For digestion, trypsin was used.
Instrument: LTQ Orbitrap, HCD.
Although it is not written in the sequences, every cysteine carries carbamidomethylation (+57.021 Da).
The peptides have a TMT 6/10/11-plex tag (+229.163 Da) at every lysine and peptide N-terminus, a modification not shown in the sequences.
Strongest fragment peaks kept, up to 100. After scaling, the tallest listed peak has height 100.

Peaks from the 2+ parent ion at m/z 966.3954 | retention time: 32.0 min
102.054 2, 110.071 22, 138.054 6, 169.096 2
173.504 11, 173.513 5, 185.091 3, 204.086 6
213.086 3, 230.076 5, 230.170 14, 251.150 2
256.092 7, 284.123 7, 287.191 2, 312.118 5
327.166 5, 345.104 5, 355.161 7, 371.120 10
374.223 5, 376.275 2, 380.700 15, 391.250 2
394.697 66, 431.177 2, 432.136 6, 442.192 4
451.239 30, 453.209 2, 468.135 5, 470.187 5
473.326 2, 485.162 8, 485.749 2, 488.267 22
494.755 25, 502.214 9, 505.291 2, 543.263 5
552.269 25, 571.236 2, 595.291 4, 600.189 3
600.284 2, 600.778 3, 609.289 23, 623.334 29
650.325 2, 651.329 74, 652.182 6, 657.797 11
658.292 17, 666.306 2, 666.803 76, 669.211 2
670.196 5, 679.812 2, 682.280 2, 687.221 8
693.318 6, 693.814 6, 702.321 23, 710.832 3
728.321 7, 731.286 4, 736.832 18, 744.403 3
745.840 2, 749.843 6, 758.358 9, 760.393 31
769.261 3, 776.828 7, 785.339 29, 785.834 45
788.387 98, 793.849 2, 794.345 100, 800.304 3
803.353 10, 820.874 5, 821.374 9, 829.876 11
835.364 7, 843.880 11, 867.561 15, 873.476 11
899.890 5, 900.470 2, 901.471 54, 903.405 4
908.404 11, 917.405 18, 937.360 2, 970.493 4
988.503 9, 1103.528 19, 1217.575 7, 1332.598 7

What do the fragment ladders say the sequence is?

Given a precursor m/z of 966.3954 and a charge of 2+, the neutral mass equals 1930.776 Da.

For the b series, read from the N-terminus and start from a proton (1.007):
b1 287.191: +286.184 = G with the terminal +229.16
b2 374.223: +87.032 = S
b3 488.267: +114.044 = N
b4 651.329: +163.062 = Y
b5 788.387: +137.058 = H
b6 901.471: +113.084 = L/I
b7 988.503: +87.032 = S
b8 1103.528: +115.025 = D
b9 1217.575: +114.047 = N
b10 1332.598: +115.023 = D
The last b ion falls 581.17 short of MH+ minus water, which corresponds to a gap, not read here

Partial sequence: GSNYHLSDND<gap 581.17>. L is written for L/I.

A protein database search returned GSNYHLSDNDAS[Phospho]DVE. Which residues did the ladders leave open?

581.17: AS[Phospho]DVE, 581.173 by calculation
The whole peptide comes to 1930.778 Da, against 1930.776 measured.

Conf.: 99%
Assigned peaks: 102.054 = imm. E, 110.071 = imm. H, 230.076 = internal DN, 230.170 = whole tag, 251.150 = internal HL, 287.191 = b1, 345.104 = internal DND, 374.223 = b2, 431.177 = y4-H3PO4, 432.136 = internal SDND, 453.209 = internal HLSD, 485.749 = b7-H2O(2+), 488.267 = b3, 494.755 = b7(2+), 502.214 = y5-H3PO4, 543.263 = b8-H2O(2+), 552.269 = b8(2+), 600.189 = y5, 600.284 = b9-H2O(2+), 600.778 = b9-NH3(2+), 609.289 = b9(2+), 623.334 = a4, 651.329 = b4, 657.797 = b10-H2O(2+), 658.292 = b10-NH3(2+), 666.803 = b10(2+), 693.318 = b11-H2O(2+), 693.814 = b11-NH3(2+), 702.321 = b11(2+), 731.286 = y7-H3PO4, 736.832 = b12-H3PO4(2+), 760.393 = a5, 788.387 = b5, 794.345 = b13-H3PO4(2+), 843.880 = b14-H3PO4(2+), 873.476 = a6, 901.471 = b6, 917.405 = parent-H3PO4(2+), 970.493 = b7-H2O, 988.503 = b7, 1103.528 = b8, 1217.575 = b9, 1332.598 = b10